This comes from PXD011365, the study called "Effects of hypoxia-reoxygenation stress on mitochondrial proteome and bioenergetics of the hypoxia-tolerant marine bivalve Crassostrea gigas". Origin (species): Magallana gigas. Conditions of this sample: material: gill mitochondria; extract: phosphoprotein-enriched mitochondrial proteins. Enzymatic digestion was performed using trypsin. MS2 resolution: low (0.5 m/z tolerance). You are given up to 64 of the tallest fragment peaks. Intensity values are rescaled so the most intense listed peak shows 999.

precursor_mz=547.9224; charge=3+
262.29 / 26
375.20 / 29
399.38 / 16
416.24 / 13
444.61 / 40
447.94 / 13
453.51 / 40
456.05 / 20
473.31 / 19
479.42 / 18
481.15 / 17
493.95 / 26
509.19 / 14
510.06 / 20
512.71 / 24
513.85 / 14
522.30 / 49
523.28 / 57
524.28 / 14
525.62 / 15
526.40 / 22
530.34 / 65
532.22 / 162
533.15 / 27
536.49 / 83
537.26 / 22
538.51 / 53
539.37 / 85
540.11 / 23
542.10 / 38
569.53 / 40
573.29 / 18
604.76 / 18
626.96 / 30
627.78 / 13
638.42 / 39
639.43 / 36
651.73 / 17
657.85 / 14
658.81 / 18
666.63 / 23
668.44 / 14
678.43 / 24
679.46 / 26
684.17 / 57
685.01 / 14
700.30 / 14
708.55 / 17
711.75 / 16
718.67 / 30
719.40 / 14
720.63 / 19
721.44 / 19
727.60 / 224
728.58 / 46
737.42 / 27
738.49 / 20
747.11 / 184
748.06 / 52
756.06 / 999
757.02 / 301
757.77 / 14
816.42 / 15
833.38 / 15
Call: MGSNDREDVTNLYK - very strong
Modifications: none; Monoisotopic mass: 1640.7464 Da; Share of listed intensity explained: 44%; Bonds covered: 6 of 13; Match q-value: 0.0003; Observed mass: 1640.745 Da; Residues whose order the peaks leave open: S3-N4, R6-D8, T10-K14
Peak annotations:
ion	m/z
y9(2+)	569.53
y10(2+)	626.96
y5	638.42
y12(2+)	727.60
y6	737.42
y13-H2O(2+)	747.11
y13(2+)	756.06